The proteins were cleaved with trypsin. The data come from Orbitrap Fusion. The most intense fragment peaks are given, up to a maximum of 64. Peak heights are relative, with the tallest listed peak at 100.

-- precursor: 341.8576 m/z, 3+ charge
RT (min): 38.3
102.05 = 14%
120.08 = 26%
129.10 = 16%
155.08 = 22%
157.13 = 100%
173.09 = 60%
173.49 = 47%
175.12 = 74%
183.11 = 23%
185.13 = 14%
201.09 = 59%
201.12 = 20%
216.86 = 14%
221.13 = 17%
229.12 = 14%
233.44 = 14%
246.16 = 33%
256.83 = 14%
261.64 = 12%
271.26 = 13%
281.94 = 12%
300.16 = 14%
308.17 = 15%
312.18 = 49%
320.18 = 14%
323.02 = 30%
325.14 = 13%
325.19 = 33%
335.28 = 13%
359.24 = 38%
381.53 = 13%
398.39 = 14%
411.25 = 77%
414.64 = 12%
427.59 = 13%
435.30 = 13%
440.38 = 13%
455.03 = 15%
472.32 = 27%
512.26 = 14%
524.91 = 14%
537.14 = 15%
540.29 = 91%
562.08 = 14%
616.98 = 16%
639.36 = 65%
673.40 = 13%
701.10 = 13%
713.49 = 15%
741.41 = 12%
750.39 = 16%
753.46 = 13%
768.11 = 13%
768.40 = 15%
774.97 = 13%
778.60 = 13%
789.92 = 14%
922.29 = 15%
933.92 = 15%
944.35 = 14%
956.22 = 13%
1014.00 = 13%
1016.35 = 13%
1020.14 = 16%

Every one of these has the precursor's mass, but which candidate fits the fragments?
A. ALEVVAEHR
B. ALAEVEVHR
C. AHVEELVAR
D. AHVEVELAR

Candidate B. A count of matched b and y ions gives 4 for A, 8 for B, 3 for C and 4 for D.

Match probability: 99%
Peak assignments: E immonium at 102.05; a2 at 157.13; y1 at 175.12; b2 at 185.13; y4-H2O++ at 261.64; internal AEV at 300.16; y2 at 312.18; y5++ at 320.18; y3 at 411.25; y4 at 540.29; y5 at 639.36; y6-H2O at 750.39; y6 at 768.40